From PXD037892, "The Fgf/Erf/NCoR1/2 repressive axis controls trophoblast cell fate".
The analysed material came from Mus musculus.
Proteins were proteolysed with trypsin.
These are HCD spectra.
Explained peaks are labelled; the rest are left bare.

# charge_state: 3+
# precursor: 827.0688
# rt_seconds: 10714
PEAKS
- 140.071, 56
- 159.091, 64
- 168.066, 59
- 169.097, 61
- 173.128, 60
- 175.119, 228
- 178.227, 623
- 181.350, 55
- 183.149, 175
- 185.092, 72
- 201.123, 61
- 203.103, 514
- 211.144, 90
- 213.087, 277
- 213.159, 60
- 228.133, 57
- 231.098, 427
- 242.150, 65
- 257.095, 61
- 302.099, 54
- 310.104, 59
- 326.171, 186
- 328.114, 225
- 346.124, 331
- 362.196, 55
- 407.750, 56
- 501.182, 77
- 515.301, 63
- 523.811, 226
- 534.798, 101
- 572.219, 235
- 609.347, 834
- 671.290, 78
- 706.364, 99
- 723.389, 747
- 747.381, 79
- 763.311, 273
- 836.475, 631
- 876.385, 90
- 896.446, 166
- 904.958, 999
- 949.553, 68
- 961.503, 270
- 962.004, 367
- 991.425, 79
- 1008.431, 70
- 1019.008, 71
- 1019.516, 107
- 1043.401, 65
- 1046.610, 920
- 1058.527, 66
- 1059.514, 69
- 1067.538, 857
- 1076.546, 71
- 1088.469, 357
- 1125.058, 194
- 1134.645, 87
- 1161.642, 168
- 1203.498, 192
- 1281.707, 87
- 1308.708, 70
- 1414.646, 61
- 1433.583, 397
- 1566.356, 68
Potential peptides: none found
Neutral mass: 2478.185 Da